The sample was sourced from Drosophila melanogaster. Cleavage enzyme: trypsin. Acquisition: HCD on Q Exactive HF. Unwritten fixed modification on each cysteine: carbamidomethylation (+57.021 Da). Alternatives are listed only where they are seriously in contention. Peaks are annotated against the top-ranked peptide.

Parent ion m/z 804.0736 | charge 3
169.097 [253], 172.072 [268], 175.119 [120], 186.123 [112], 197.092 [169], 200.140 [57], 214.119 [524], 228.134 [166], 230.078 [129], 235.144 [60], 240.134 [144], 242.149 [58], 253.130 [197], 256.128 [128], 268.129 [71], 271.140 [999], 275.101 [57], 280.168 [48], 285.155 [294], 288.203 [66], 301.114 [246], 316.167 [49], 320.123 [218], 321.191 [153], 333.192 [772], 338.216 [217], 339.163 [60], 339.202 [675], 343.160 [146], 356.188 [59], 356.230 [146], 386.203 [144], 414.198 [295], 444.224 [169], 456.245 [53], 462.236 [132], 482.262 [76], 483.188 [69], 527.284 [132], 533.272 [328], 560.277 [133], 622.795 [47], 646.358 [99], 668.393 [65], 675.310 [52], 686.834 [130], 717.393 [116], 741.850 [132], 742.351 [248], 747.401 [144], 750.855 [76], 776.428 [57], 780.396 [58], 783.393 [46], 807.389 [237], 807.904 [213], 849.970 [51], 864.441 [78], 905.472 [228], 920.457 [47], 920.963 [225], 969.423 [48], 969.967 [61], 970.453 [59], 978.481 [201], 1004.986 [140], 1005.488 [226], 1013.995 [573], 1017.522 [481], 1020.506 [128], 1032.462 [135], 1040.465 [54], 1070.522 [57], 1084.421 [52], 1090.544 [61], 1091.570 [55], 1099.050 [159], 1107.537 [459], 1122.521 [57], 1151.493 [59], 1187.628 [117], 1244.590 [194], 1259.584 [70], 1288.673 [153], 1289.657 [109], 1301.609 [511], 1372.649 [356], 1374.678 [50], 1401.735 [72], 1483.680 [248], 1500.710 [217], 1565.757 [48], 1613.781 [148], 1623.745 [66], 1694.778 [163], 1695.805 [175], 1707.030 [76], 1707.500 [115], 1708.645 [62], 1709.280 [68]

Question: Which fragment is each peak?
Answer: 172.072 [internal-NG], 186.123 [a2], 197.092 [b2-NH3], 200.140 [internal-NL-CO], 214.119 [b2], 228.134 [internal-NL], 230.078 [internal-DN], 242.149 [internal-IQ], 253.130 [b3-H2O], 271.140 [b3], 285.155 [internal-NGI], 301.114 [internal-ADN], 316.167 [y2-NH3], 333.192 [y2], 343.160 [internal-DNL], 414.198 [internal-IADN], 444.224 [y3-H2O], 456.245 [internal-DNLI], 462.236 [y3], 533.272 [y4], 622.795 [y11 2+], 646.358 [y5], 686.834 [y13 2+], 741.850 [y14-H2O 2+], 742.351 [y14-NH3 2+], 747.401 [y6], 750.855 [y14 2+], 780.396 [b8-NH3], 807.389 [y15 2+], 905.472 [y8], 920.963 [y17 2+], 969.967 [y18-NH3 2+], 978.481 [y18 2+], 1004.986 [y19-H2O 2+], 1005.488 [y19-NH3 2+], 1013.995 [y19 2+], 1020.506 [y9], 1070.522 [y20 2+], 1090.544 [y21-NH3 2+], 1091.570 [b11-H2O], 1099.050 [y21 2+], 1107.537 [y10], 1244.590 [y11], 1301.609 [y12], 1372.649 [y13], 1483.680 [y14-NH3], 1500.710 [y14], 1613.781 [y15]

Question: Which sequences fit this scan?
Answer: VNGIADNLIQAGHSDSATIAEWK (99%)

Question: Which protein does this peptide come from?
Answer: Spectrin beta chain (beta-Spec, Q00963), residues 1759 to 1781; number of other genes with the same peptide: 1.

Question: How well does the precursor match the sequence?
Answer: The m/z calculates to 804.0714, so the error is +2.7 ppm.